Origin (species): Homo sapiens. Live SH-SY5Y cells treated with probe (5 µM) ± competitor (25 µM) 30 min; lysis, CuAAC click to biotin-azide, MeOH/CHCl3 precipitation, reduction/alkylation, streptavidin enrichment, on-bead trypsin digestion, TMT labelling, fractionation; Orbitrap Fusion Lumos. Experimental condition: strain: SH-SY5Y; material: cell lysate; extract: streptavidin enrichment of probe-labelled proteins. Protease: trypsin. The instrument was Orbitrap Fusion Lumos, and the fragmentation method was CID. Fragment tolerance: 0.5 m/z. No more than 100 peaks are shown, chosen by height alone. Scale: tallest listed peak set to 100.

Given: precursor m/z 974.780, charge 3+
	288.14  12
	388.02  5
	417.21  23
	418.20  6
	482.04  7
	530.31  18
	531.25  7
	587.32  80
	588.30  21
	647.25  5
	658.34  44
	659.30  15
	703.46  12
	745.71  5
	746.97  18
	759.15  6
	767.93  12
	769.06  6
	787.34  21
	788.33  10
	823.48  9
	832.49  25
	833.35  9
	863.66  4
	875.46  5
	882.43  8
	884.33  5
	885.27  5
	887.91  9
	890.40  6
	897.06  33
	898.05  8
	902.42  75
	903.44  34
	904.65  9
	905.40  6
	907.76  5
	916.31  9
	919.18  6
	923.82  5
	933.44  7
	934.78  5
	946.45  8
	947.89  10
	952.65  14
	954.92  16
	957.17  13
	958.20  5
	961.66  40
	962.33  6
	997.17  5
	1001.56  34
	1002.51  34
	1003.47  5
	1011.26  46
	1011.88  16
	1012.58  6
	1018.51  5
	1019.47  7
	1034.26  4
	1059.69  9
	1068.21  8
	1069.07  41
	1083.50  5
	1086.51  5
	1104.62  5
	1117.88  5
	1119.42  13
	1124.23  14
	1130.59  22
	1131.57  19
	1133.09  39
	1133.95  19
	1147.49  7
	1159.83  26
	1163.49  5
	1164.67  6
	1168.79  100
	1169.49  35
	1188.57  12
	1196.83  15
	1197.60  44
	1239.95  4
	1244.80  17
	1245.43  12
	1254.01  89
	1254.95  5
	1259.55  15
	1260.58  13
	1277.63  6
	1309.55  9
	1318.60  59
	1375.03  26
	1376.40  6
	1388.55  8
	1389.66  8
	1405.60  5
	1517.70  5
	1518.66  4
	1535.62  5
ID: LEC(+57.02)K(+229.16)EEEEEEEEEVDEAGLELR
Estimated confidence: confident
Other contenders: none
Mods: carbamidomethylation on C3 and a TMT 6/10/11-plex tag on K4
Formula: C117[13C]4H193N28[15N]O52S
Explained intensity: 58%
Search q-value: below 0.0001
Protein: NAC-alpha domain-containing protein 1 (NACAD, O15069)
Organism: Homo sapiens
Observed mass: 2921.318 Da
Fragment assignments:
b17^2	1168.79
b19^2	1254.01
y5	587.32
y8	902.42
b14^2	1011.26
y6	658.34
b13^2	961.66
b16^2	1133.09
y9	1001.56
y8 M+1	903.44
b12^2	897.06
b21^2	1375.03
b11^2	832.49
y3	417.21
y10	1130.59
y5 M+1	588.30
y7	787.34
y10 M+1	1131.57
y4	530.31
y6 M+1	659.30
b18^2	1196.83
y11	1259.55
y2	288.14
b10^2	767.93
b9^2	703.46
y7 M+1	788.33
b11-18^2	823.48
b20-17^2 or b20-18^2	1309.55
y12 or b9-17	1388.55
y4 M+1	531.25
b7	1147.49
y3 M+1	418.20
b6	1018.51
y8-18	884.33
y13	1517.70
b9	1405.60
y13 M+1	1518.66